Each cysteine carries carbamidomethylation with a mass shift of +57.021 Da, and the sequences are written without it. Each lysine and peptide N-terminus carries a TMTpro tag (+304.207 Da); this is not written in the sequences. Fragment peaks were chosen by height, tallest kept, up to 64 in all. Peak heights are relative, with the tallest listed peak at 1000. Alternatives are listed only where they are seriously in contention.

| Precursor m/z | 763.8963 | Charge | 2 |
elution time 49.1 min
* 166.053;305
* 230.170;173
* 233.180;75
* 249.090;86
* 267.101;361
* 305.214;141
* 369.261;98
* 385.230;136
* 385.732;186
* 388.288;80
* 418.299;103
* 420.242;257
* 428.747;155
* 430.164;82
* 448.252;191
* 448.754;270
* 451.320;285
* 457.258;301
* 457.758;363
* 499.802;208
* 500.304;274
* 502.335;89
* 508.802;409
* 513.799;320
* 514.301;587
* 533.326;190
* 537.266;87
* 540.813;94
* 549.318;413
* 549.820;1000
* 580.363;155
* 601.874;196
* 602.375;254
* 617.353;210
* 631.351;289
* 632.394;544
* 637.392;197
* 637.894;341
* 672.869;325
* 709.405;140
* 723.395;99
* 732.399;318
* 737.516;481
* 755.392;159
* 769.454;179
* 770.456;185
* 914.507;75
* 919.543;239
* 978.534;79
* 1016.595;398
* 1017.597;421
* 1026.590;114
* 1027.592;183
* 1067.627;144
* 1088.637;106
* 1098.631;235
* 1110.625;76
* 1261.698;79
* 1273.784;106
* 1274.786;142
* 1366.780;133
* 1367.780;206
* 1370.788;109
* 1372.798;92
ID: DIVHSGLAYTM[Oxidation]
Confidence: 0.99
Mods: oxidation on M11
Chemical formula: C61[13C]7H108N14[15N]2O21S
Calculated mass: 1525.7771 Da
Bond coverage: 10 of 10
Protein match: Glutamate dehydrogenase 1, mitochondrial (Glud1, P26443)
Residues: 504-514
Observed mass: 1525.778 Da
Explained peaks: 166.053 y1+, 267.101 y2+, 430.164 y3+, 420.242 b1+, 533.326 b2+, 632.394 b3+, 769.454 b4+, 428.747 b5++, 457.258 b6++, 1026.590 b7+, 513.799 b7++, 549.318 b8++, 249.090 y2-H2O+, 448.252 b6-H2O++, 305.214 intact tag

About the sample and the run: Sample origin: Mus musculus. The sample: extract: streptavidin-enriched biotinylated proteins; fraction: fraction 5. Digestion protease: trypsin. These are HCD spectra.